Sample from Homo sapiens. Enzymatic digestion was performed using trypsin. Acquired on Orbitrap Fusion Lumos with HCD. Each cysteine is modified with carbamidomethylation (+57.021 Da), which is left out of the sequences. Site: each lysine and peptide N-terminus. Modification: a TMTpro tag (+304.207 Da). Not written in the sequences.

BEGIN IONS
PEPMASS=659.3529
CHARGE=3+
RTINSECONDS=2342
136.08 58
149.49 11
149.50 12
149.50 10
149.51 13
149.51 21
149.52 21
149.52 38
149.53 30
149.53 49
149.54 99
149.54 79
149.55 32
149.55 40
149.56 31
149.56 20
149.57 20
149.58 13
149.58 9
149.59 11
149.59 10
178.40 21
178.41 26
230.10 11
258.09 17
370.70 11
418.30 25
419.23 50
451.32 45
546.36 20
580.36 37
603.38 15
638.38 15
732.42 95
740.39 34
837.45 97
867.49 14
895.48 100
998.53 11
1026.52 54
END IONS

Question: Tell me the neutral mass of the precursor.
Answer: The value is 1975.037 Da, the product of (m/z − 1.00728) and 3.

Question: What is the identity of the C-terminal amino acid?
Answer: Lysine, K.

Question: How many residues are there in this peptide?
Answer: Its length is 11 residues.

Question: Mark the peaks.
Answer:
451.32: y(1)
580.36: y(2)
740.39: y(3)
370.70: y(3)²⁺
837.45: y(4)
419.23: y(4)²⁺
418.30: b(1)
546.36: b(2)
603.38: b(3)
732.42: b(4)
895.48: b(5)
1026.52: b(6)
867.49: a(5)
998.53: a(6)
230.10: int(PC-CO)
258.09: int(PC)
136.08: immonium Y

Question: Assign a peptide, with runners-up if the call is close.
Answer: IQGEYMIPCEK
Estimated confidence: near certain

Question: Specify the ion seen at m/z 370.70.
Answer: The peak at m/z 370.70 comes from y(3)²⁺, that is, the last 3 residues (CEK), charge 2+.